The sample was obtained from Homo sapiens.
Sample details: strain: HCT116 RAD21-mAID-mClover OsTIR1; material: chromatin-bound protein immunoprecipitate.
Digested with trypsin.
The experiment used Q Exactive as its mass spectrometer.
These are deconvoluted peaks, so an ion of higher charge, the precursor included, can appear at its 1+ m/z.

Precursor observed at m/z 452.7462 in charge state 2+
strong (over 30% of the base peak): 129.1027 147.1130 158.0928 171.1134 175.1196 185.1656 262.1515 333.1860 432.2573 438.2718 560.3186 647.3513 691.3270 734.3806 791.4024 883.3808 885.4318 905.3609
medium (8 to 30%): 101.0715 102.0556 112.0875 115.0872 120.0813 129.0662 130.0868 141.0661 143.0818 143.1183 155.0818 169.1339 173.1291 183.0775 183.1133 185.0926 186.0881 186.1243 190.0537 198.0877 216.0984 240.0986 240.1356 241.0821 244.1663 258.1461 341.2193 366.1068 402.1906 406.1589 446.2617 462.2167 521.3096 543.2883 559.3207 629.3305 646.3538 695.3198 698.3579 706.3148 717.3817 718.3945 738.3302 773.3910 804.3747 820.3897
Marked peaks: 175.1196 -> y1+ +R, 262.1515 -> y2+ +S, 333.1860 -> y3+ +A, 432.2573 -> y4+ +V, 560.3186 -> y5+ +Q, 647.3513 -> y6+ +S, 734.3806 -> y7+ +S, 791.4024 -> y8+ +G, 171.1134 -> b2+ +LG, 258.1461 -> b3+ +S, 158.0928 -> y1-NH3+, 543.2883 -> y5-NH3+, 773.3910 -> y8-H2O+, 240.1356 -> b3-H2O+, 143.1183 -> a2+, 101.0715 -> imm. Q, 112.0875 -> imm. R-NH3
Peptide matches:
1. LGSSQVASR	99%
Elemental formula: C36H65N13O14
Calculated mass: 903.4774 Da
Precursor error: +0.5 ppm
From protein: Integrator complex subunit 1 (INTS1, Q8N201)
Location: 979-987